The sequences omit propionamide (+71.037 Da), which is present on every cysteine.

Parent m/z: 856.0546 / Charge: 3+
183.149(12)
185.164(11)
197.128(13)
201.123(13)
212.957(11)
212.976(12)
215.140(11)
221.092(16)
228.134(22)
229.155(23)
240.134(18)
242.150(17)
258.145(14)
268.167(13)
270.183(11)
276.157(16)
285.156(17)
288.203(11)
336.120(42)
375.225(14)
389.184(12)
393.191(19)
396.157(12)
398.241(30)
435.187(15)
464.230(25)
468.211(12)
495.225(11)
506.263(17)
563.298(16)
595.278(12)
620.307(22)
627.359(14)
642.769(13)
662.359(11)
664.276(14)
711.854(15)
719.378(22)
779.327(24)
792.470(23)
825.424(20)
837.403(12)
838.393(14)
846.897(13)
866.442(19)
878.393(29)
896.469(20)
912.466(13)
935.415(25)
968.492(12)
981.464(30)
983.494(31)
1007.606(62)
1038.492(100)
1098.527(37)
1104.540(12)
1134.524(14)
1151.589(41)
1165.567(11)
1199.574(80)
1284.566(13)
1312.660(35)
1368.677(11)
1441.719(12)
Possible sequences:
1. IM[Oxidation]QSSSEVGYDAMLGDFVNMVEK, 99%
Modifications: oxidation on M2
Precursor mass error: -0.7 ppm
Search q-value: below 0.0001
Protein: 60 kDa heat shock protein, mitochondrial (HSPD1, P31081)
Position in protein: 494-516
Protein's organism: Bos taurus
Precursor neutral mass: 2565.142 Da
Order not fixed by the main ion series: I1-Q3, S4-E7, Y10-A12, E22-K23
Peak labels: 197.13 b2-64; 258.15 y2-18; 276.16 y2; 336.12 GYD internal; 375.23 y3; 389.18 b3; 435.19 VGYD internal; 506.26 y4; 620.31 y5; 719.38 y6; 779.33 b7; 866.44 y7; 878.39 b8; 935.42 b9; 981.46 y8; 1038.49 y9; 1151.59 y10; 1284.57 b12
Further peaks fit a co-eluting peptide: IGVQLTDSAYVVASMR, charge 2, m/z 855.44; its peaks: 270.18 b3; 393.19 y3; 398.24 b4; 464.23 y4; 563.30 y5; 825.42 y7; 896.47 y8; 983.49 y9; 1098.53 y10; 1199.57 y11; 1312.66 y12

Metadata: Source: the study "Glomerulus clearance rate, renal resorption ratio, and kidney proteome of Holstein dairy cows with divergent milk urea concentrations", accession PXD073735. Organism: Bos taurus. Digestion enzyme: trypsin. Which instrument? Q Exactive HF.